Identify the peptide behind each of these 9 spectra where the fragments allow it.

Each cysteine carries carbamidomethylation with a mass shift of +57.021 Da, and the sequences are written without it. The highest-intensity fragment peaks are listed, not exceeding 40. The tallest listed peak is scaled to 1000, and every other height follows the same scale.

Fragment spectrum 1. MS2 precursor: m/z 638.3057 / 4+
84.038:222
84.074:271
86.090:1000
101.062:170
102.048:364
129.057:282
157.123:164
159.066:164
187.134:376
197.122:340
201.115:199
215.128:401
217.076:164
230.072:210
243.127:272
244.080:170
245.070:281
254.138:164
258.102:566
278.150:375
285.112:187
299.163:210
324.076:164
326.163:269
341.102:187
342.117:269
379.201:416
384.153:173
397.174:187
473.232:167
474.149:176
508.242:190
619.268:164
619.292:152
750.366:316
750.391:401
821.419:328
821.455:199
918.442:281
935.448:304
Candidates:
* GAEITISASGADENDALNALEETMK (90%)
Theoretical neutral mass: 2549.1803 Da; Bonds covered: 5 of 24; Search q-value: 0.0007
Fragment ions: [(278.150, "y2"), (379.201, "y3"), (508.242, "y4"), (750.366, "y6"), (935.448, "y8"), (619.268, "y5-H2O"), (474.149, "int(DEND)")]

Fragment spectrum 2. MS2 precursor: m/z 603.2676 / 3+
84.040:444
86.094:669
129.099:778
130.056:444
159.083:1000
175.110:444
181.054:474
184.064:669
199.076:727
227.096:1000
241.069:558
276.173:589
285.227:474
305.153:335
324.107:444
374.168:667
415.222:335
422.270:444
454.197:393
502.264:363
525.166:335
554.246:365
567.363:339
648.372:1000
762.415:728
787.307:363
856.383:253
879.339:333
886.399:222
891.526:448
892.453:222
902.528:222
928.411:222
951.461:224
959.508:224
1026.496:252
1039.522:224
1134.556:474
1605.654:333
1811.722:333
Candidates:
* DGGNNDTGWENPEFKK (90%)
Theoretical neutral mass: 1806.7809 Da; Bonds covered: 4 of 15; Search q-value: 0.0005
Fragment ions: [(422.270, "y3"), (648.372, "y5"), (762.415, "y6"), (1134.556, "y9")]

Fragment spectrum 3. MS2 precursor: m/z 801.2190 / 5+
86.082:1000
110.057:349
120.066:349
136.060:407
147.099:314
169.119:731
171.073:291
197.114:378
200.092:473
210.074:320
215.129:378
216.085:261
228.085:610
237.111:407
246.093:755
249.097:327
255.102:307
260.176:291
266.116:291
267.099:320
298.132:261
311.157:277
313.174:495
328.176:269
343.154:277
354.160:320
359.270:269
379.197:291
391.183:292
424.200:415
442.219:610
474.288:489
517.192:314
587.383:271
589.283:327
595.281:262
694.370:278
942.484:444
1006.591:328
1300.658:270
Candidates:
* SGTLTYEAVHQLSEAGVGQSTAVGIGGDPVNGTNFIDVLK (60%)
Fragment ions: [(359.270, "y3"), (474.288, "y4"), (587.383, "y5"), (1300.658, "b12")]

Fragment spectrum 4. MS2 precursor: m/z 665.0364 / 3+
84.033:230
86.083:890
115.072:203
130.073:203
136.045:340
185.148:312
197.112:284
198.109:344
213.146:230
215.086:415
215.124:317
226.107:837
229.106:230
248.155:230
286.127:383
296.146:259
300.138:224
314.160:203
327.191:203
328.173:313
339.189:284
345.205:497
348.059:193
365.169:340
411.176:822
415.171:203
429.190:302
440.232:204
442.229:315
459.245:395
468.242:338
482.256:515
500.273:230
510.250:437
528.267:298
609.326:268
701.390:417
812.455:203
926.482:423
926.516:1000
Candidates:
* ELADVVLVDIPQLENPTK (60%)
Fragment ions: [(701.390, "y6"), (926.482, "y8"), (429.190, "b4"), (528.267, "b5"), (442.229, "y4-NH3"), (510.250, "b5-H2O"), (609.326, "b6-H2O"), (500.273, "a5")]

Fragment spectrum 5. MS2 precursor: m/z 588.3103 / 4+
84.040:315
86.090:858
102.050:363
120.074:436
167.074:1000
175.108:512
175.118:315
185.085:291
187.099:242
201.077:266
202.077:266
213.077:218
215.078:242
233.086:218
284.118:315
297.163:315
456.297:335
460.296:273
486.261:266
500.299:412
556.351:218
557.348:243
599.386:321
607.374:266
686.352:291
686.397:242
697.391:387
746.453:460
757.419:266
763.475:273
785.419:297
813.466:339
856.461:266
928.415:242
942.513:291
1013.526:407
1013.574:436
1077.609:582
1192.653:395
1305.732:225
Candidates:
* EMAETLRDVIDSNIFVVSRR (90%)
Theoretical neutral mass: 2349.2111 Da; Bonds covered: 5 of 19; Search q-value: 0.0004
Fragment ions: [(175.118, "y1"), (1077.609, "y9"), (1192.653, "y10"), (1305.732, "y11"), (697.391, "y18 3+"), (500.299, "y4-NH3"), (928.415, "b8-H2O")]

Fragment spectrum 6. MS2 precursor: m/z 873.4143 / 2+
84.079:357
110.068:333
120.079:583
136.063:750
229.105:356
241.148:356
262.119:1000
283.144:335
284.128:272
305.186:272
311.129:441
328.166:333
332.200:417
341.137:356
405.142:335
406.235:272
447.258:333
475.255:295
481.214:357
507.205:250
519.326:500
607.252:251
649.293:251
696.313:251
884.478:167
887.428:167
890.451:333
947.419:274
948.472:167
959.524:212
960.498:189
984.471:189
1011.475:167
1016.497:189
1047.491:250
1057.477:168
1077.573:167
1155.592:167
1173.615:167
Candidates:
* FNNVLTS[Phospho]NGAEITGTK (75%)
* FNNVLT[Phospho]SNGAEITGTK (10%)
Fragment ions for the leading candidate: [(305.186, "y3"), (406.235, "y4"), (519.326, "y5"), (890.451, "y9"), (1057.477, "y10"), (262.119, "b2"), (1173.615, "y12-H3PO4"), (328.166, "int(NNV)"), (481.214, "int(VLTS[Phospho])"), (120.079, "immonium F")]

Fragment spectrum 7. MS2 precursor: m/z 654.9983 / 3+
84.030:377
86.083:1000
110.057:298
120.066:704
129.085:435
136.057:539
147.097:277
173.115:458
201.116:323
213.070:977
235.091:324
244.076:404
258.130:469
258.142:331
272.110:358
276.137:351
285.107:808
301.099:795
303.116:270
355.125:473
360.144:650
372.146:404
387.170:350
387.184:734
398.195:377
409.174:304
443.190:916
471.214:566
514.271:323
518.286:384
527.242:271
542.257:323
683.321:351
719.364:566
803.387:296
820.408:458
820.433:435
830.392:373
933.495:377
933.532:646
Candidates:
* VGDQAPDFTVLTNSLEEK (90%)
Theoretical neutral mass: 1961.9582 Da; Bonds covered: 4 of 17; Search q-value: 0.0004
Fragment ions: [(518.286, "y4"), (719.364, "y6"), (820.408, "y7"), (933.495, "y8"), (258.142, "y2-H2O"), (387.184, "y3-H2O"), (803.387, "y7-NH3")]

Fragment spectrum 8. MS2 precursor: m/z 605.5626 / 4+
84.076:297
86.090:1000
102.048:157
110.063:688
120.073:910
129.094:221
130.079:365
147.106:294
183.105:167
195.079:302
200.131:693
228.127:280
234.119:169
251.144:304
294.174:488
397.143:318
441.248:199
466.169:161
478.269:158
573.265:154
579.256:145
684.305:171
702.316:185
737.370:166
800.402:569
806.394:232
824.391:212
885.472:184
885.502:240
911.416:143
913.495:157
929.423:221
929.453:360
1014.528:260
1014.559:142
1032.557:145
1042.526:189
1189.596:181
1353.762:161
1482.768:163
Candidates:
* NIIHGSDSLESAEREINIFFK (90%)
Theoretical neutral mass: 2418.2179 Da; Bonds covered: 5 of 20; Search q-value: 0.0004
Fragment ions: [(441.248, "y3"), (1482.768, "y12"), (478.269, "b4"), (737.370, "b7"), (824.391, "b8"), (806.394, "b8-H2O")]

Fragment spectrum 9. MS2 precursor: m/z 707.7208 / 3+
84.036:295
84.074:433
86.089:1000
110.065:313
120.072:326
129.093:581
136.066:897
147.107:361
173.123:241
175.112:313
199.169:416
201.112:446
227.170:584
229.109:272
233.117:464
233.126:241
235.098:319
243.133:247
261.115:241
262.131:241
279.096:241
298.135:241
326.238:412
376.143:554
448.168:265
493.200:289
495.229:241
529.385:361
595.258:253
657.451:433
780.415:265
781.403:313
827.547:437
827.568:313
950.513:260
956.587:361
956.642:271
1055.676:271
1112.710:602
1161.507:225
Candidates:
* TSPYDFQGLGVEGLQILKR (90%)
Theoretical neutral mass: 2120.1266 Da; Bonds covered: 5 of 18; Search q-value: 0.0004
Fragment ions: [(529.385, "y4"), (657.451, "y5"), (827.547, "y7"), (956.587, "y8"), (1055.676, "y9")]

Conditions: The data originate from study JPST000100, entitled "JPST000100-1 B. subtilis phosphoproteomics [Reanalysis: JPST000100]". The analysed material came from Bacillus subtilis. Enzyme used for proteolysis: trypsin. Data acquired on TripleTOF 5600.